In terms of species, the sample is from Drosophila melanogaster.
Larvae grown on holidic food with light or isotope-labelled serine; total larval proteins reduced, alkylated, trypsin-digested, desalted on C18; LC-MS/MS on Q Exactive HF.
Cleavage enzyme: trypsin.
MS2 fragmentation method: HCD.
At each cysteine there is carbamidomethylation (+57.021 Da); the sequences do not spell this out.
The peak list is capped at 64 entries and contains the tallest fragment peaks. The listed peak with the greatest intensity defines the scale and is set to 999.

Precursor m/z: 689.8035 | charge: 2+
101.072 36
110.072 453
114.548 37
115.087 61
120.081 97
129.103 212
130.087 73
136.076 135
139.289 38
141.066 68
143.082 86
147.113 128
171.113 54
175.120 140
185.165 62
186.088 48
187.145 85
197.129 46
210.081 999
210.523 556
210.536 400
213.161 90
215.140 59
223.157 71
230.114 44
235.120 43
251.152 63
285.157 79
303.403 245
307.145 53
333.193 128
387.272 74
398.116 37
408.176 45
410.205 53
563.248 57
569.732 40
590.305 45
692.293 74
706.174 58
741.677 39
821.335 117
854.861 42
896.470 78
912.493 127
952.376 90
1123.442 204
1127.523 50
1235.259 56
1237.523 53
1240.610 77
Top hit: AALGNMEEDDWK - firm
Modifications: none; Calculated mass: 1377.5871 Da; Error: +3.9 ppm; Share of listed intensity explained: 21%; Bond coverage: 8 of 11; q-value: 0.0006; Species: Drosophila melanogaster; Observed mass: 1377.592 Da; Order not shown by the fragments: G4-N5
Peaks accounted for: 115.087 = a2 | 129.103 = y1-18 | 130.087 = y1-17 | 143.082 = b2 | 147.113 = y1 | 333.193 = y2 | 410.205 = b5-17 | 563.248 = y4 | 692.293 = y5 | 821.335 = y6 | 952.376 = y7 | 1123.442 = y9